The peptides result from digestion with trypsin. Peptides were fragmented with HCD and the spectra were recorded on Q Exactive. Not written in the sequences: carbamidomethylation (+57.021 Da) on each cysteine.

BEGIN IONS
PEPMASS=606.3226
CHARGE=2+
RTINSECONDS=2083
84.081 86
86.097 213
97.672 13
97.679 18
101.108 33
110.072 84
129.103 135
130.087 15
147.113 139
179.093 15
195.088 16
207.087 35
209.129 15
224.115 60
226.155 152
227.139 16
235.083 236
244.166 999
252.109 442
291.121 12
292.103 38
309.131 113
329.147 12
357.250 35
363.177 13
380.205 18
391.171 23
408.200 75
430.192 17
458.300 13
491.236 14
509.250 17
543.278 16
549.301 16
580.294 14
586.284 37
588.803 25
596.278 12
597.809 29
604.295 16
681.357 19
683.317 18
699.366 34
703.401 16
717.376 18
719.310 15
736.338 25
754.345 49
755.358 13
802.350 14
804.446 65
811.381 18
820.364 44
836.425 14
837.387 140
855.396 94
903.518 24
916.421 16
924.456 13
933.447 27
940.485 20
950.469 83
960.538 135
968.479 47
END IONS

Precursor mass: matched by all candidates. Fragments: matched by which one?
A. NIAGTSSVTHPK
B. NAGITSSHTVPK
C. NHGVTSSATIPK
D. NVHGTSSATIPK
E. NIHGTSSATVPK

Candidate C.

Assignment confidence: secure
Peaks accounted for: 244.166 y2; 252.109 b2; 235.083 b2-NH3; 86.097 immonium L/I; 226.155 y2-H2O; 837.387 b9-H2O; 147.113 y1; 129.103 y1-H2O; 960.538 y10; 309.131 b3; 855.396 b9; 84.081 immonium K-NH3; 110.072 immonium H; 950.469 b10-H2O; 408.200 b4; 804.446 y8; 224.115 a2; 754.345 b8; 968.479 b10; 292.103 b3-NH3; 357.250 y3; 101.108 immonium K; 597.809 precursor-NH3++; 736.338 b8-H2O; 903.518 y9; 391.171 b4-NH3; 940.485 a10; 380.205 a4; 683.317 b7; 509.250 b5; 549.301 y11++; 227.139 y2-NH3; 195.088 int(HG); 703.401 y7; 130.087 y1-NH3; 491.236 b5-H2O; 458.300 y4; 596.278 b6; 291.121 b3-H2O